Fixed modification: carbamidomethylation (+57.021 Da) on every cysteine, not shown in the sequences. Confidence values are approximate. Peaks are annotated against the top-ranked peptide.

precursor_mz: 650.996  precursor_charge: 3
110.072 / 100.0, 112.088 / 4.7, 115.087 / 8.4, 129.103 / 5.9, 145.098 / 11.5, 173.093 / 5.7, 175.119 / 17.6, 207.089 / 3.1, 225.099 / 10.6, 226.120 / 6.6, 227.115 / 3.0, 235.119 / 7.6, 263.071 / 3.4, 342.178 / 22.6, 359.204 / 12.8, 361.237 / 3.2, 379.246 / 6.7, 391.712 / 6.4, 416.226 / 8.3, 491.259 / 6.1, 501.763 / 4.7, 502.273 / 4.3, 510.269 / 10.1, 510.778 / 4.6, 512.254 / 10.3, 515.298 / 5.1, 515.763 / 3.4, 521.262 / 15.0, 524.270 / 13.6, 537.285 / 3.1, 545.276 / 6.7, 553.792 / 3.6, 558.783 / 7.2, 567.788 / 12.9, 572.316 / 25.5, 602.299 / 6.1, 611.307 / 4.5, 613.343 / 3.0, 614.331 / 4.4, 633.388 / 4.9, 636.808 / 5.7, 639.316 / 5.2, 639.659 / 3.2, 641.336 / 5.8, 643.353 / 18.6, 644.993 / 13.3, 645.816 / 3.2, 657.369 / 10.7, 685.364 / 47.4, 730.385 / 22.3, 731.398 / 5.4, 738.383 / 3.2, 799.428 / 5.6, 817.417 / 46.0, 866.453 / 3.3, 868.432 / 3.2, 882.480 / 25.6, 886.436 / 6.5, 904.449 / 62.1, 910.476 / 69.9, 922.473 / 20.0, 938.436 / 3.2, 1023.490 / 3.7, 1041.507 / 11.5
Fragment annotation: [(175.119, "y1"), (359.204, "y3"), (515.298, "y5"), (572.316, "y6"), (643.353, "y7"), (730.385, "y8"), (817.417, "y9"), (904.449, "y10"), (1041.507, "y11"), (521.262, "y11^2"), (173.093, "b2"), (416.226, "b4"), (614.331, "b6"), (685.364, "b7"), (391.712, "b8^2"), (910.476, "b9"), (524.270, "b10^2"), (567.788, "b11^2"), (611.307, "b12^2"), (342.178, "y3-17"), (886.436, "y10-18"), (1023.490, "y11-18"), (512.254, "y11-18^2"), (515.763, "b10-17^2"), (558.783, "b11-18^2"), (602.299, "b12-18^2"), (645.816, "b13-18^2"), (145.098, "a2"), (657.369, "a7"), (882.480, "a9"), (644.993, "parent-18^3"), (207.089, "internal HS-18"), (225.099, "internal HS"), (226.120, "internal PQ"), (110.072, "imm. H"), (112.088, "imm. R-17")]
Hits:
* TASRPTAPQHSSSAGGVPSR [99%]
Modifications: none
Molecular formula: C79H131N29O29
Calculated monoisotopic mass: 1949.9667 Da
Matched intensity: 81%
Bonds covered: 14 of 19
Taxon: Neurospora crassa
Precursor neutral mass: 1949.966 Da

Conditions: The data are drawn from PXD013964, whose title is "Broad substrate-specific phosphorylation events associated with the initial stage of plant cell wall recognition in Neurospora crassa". Material from Neurospora crassa was analysed. Recorded for this sample: strain: FGSC 2489; genotype: wild type; medium: Vogel's salts, pre-grown on 2% sucrose; treatment: D-galacturonic acid + L-rhamnose; dose: 1 mM each; time: 2 minute. For digestion, trypsin was used. What were the spectra measured on? Q Exactive.